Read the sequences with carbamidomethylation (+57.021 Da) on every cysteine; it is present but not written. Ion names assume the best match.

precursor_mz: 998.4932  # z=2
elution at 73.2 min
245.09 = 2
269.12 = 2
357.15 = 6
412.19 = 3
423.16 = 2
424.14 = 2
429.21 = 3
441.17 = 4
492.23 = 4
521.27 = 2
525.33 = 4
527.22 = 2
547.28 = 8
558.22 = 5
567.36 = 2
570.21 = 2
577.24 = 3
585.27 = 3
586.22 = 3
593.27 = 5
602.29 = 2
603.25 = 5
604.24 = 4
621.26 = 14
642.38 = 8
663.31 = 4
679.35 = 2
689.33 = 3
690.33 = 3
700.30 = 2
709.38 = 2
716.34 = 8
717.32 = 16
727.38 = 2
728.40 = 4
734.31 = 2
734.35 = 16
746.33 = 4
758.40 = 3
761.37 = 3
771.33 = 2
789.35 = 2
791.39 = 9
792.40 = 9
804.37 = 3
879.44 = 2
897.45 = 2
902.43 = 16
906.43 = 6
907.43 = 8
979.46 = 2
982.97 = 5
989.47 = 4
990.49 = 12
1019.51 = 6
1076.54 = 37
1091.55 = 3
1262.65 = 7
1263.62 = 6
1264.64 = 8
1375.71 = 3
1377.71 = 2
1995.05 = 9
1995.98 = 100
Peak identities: 357.15: b4, 429.21: y4-NH3, 441.17: b5-NH3, 547.28: y5, 593.27: a6, 603.25: b6-H2O, 604.24: b6-NH3, 621.26: b6, 679.35: y13-H2O^2, 716.34: b7-H2O, 717.32: b7-NH3, 734.35: b7, 761.37: y14-NH3^2, 791.39: y7, 902.43: b9-H2O, 906.43: y8, 989.47: precursor-H2O^2, 1019.51: y9, 1076.54: y10, 1262.65: y12, 1375.71: y13, 1995.98: precursor
Peptide: NGANTYISVGLDPFTQGNK
Confidence in the match: probable
Close rivals: none in contention
Monoisotopic mass: 1994.9698 Da
Protein match: TonB-dependent transporter Oar-like beta-barrel domain-containing protein (Fjoh_3841, A5FD66)
Species: Flavobacterium johnsoniae
Neutral mass: 1994.972 Da
Order not fixed by the main ion series: N1-N4, T5-Y6, S8-V9, P13-F14, T15-K19

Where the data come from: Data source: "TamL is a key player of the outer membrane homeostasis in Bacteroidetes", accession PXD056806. Organism of origin: Flavobacterium johnsoniae. Recorded for this sample: medium: CYE medium. Protein digestion was performed with trypsin. The experiment used timsTOF Pro as its mass spectrometer.